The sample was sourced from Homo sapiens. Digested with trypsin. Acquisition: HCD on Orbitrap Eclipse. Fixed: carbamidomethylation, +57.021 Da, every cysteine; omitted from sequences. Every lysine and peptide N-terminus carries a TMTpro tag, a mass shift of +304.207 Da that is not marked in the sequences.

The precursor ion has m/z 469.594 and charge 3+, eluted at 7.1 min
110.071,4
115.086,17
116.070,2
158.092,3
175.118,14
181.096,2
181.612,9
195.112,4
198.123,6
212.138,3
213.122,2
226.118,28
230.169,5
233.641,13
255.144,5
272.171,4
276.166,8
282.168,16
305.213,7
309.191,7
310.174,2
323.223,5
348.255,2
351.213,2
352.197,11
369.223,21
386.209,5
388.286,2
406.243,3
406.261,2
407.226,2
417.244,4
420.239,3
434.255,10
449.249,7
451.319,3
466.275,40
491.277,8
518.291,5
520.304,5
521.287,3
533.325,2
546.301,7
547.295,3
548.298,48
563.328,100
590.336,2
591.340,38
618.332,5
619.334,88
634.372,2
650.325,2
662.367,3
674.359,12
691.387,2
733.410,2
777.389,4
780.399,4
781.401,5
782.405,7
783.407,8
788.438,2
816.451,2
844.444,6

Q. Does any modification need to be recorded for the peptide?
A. None.

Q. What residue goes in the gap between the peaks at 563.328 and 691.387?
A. A difference of 128.059 is observed; it matches glutamine (Q), residue mass 128.059.

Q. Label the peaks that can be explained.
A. 175.12 [y1 +R]; 272.17 [y2 +P]; 369.22 [y3 +P]; 466.28 [y4 +P]; 233.64 [y4^2]; 563.33 [y5 +P]; 282.17 [y5^2]; 691.39 [y6 +Q]; 788.44 [y7 +P]; 434.26 [b1 +E]; 491.28 [b2 +G]; 548.30 [b3 +G]; 619.33 [b4 +A]; 844.44 [b6 +PQ]; 158.09 [y1-NH3]; 255.14 [y2-NH3]; 351.21 [y3-H2O]; 352.20 [y3-NH3]; 449.25 [y4-NH3]; 546.30 [y5-NH3]; 674.36 [y6-NH3]; 386.21 [y7-NH3^2]; 406.26 [a1]; 520.30 [a3]; 591.34 [a4]; 816.45 [a6]; 195.11 [PP internal]; 198.12 [PQ-CO internal]; 226.12 [PQ internal]; 305.21 [tag ion]

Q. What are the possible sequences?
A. EGGAPQPPPPR (prob. 0.99)

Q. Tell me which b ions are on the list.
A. b1, b2, b3, b4 and b6.

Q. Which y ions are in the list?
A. y1, y2, y3, y4, y5, y6 and y7.

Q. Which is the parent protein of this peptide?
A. Microtubule cross-linking factor 3 (MTCL3, Q5TF21), residues 184 to 194.

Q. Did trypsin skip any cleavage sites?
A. It has none.